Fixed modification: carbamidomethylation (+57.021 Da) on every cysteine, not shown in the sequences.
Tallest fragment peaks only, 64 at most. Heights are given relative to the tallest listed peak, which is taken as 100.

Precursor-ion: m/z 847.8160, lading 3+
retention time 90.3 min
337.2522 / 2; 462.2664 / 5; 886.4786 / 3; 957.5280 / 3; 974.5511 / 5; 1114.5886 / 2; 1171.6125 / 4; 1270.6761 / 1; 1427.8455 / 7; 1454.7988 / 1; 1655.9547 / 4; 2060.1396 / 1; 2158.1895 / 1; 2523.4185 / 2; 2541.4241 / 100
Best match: [Acetyl]-ALRVAAFDLDGVLALPSIAGAFRR
Reliability: fairly high, 90%
Modifications: acetylation on the N-terminus
Elemental formula: C116H189N33O31
Calculated monoisotopic mass: 2540.4227 Da
Precursor error: +1.4 ppm
Explained intensity: 93%
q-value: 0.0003
Observed mass: 2540.426 Da
Residues whose order the peaks leave open: A1-V4, A5-D8, L9-D10, L13-A14, P16-R24
Fragment annotation:
337.2522 / 2 none; 462.2664 / 5 none; 886.4786 / 3 b8; 957.5280 / 3 y9-NH3; 974.5511 / 5 y9; 1114.5886 / 2 b10; 1171.6125 / 4 b11; 1270.6761 / 1 b12; 1427.8455 / 7 y14; 1454.7988 / 1 b14; 1655.9547 / 4 y16; 2060.1396 / 1 y20; 2158.1895 / 1 none; 2523.4185 / 2 none; 2541.4241 / 100 parent

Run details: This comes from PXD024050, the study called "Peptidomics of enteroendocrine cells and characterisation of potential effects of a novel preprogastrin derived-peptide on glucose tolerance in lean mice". Species: Mus musculus. The peptides under study were measured in the absence of a protease digestion step. The experiment used Q Exactive as its mass spectrometer.